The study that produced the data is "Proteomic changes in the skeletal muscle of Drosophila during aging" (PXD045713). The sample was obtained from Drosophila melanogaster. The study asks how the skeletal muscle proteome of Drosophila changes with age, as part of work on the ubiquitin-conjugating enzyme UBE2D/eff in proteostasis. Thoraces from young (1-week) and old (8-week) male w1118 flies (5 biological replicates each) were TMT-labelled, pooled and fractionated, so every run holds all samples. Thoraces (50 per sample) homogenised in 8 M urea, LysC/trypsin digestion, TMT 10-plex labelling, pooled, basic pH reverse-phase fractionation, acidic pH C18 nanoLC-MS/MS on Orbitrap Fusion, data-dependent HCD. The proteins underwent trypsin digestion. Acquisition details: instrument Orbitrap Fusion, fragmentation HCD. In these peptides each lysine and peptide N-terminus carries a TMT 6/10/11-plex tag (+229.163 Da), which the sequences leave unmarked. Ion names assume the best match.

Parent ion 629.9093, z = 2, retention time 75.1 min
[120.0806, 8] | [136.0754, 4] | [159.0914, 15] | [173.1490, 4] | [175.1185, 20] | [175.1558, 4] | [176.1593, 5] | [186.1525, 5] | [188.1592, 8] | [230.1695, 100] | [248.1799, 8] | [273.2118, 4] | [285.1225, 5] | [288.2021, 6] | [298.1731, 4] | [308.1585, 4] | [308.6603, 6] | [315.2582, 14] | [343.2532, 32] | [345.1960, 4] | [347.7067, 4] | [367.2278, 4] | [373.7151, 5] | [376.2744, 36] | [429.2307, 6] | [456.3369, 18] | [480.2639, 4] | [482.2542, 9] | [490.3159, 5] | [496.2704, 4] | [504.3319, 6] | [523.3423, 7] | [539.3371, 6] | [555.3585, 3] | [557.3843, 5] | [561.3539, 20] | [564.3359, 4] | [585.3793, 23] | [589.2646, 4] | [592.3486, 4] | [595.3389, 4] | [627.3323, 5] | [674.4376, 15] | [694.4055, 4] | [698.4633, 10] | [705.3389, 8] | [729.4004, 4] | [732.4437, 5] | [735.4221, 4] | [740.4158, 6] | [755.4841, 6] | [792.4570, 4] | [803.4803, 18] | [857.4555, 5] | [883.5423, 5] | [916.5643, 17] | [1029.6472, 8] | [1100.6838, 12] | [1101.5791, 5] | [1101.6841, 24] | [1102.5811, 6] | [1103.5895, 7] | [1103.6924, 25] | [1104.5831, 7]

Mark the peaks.
376.2744 y1 +K, 504.3319 y2 +Q, 561.3539 y3 +G, 674.4376 y4 +L, 803.4803 y5 +E, 916.5643 y6 +I, 343.2532 b1 +L, 456.3369 b2 +I, 585.3793 b3 +E, 698.4633 b4 +L, 755.4841 b5 +G, 883.5423 b6 +Q, 315.2582 a1, 557.3843 a3, 230.1695 cleaved tag

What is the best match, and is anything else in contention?
- LIELGQK (0.85)
- ILEIGQK (0.10)

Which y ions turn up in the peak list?
y1, y2, y3, y4, y5 and y6.

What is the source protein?
MMS19 nucleotide excision repair protein (Mms19, Q95U54), residues 595 to 601; the same sequence is also encoded elsewhere (other genes: 3).

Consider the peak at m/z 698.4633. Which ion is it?
Ion b4 is the peak at m/z 698.4633: the first 4 residues (LIEL), charge 1+.